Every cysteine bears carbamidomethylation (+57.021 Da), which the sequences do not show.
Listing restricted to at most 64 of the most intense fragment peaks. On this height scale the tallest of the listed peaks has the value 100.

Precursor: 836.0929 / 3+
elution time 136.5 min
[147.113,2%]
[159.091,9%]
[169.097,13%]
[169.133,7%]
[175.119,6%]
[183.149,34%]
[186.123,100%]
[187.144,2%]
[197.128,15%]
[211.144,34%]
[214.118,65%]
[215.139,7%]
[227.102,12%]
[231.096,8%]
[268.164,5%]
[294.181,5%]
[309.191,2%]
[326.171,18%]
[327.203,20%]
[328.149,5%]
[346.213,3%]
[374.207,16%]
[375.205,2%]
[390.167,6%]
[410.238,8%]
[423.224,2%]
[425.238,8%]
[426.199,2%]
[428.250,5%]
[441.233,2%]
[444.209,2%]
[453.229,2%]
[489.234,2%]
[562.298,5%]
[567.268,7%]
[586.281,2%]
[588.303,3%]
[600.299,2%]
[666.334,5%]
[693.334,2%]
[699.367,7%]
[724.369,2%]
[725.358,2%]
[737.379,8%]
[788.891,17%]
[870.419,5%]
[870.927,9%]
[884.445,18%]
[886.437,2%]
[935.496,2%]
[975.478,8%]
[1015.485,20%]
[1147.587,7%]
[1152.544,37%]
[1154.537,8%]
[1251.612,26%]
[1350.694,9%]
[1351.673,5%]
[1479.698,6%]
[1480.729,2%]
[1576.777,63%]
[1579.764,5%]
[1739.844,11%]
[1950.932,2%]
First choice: NVITEPIYPEVVHMFAVNMFR
Confidence: near certain
Modified residues: none | Molecular formula: C116H176N28O30S2 | Monoisotopic mass: 2505.2549 Da | Mass error: +0.8 ppm | Bonds covered: 16 of 20 | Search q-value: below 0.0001 | Protein match: Serine/threonine-protein phosphatase 2A 56 kDa regulatory subunit gamma isoform (PPP2R5C, Q13362) | Protein positions: 85-105 | Protein's organism: Homo sapiens
Interpreted peaks: 175.12 y1+; 453.23 y3+; 567.27 y4+; 666.33 y5+; 737.38 y6+; 884.45 y7+; 1015.49 y8+; 1152.54 y9+; 1251.61 y10+; 1350.69 y11+; 1576.78 y13+; 788.89 y13++; 1739.84 y14+; 870.42 y14++; 975.48 y16++; 214.12 b2+; 327.20 b3+; 428.25 b4+; 309.19 b3-H2O+; 410.24 b4-H2O+; 186.12 a2+; 183.15 internal-PI-CO; 187.14 internal-IT-CO; 197.13 internal-IT-H2O; 211.14 internal-PI; 215.14 internal-IT; 227.10 internal-EP; 231.10 internal-TE; 326.17 internal-PEV; 328.15 internal-TEP; 374.21 internal-PIY; 390.17 internal-YPE; 425.24 internal-PEVV; 441.23 internal-ITEP; 489.23 internal-YPEV; 562.30 internal-PEVVH; 600.30 internal-PIYPE; 693.33 internal-PEVVHM; 699.37 internal-PIYPEV; 870.93 y14++ isotope

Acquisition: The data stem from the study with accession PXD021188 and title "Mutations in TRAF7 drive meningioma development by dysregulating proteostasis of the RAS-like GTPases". Sample source (organism): Homo sapiens. Sample conditions: material: primary meningeal cells; extract: tryptic digest, total proteome. The proteins were cleaved with trypsin. Spectra were acquired on Q Exactive HF.